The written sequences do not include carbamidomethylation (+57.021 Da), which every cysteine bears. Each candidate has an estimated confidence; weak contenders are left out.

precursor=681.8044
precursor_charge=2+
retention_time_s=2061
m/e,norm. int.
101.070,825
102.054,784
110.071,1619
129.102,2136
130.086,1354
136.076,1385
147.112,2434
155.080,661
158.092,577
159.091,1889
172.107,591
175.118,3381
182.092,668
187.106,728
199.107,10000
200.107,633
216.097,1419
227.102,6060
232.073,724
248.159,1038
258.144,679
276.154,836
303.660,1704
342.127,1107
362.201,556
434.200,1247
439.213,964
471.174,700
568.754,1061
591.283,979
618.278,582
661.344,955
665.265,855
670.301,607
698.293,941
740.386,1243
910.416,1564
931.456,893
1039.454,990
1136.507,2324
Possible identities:
- PEPEDENLYEK | very high
Elemental formula: C59H87N13O24; Precursor mass error: -3.3 ppm; Explained intensity: 58%; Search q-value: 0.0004; Protein match: NADH dehydrogenase [ubiquinone] 1 beta subcomplex subunit 11, mitochondrial (NDUFB11, Q9NX14); Protein positions: 59-69; Species: Homo sapiens; Measured neutral mass: 1361.594 Da; Termini: one end was not made by the enzyme; Order not shown by the fragments: P1-E2, D5-L8
Matched peaks: immonium E = 102.054; y1-H2O = 129.102; y1-NH3 = 130.086; immonium Y = 136.076; y1 = 147.112; a2 = 199.107; b2 = 227.102; y2-H2O = 258.144; y2 = 276.154; int PED = 342.127; y3 = 439.213; y9 2+ = 568.754; int PEDENL = 698.293; y7 = 910.416; y8 = 1039.454; y9 = 1136.507

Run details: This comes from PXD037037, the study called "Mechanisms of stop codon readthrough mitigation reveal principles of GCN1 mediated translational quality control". Species in the dataset: Caenorhabditis elegans and Homo sapiens. Digestion protease: trypsin. How were the spectra acquired? On Q Exactive HF, using HCD.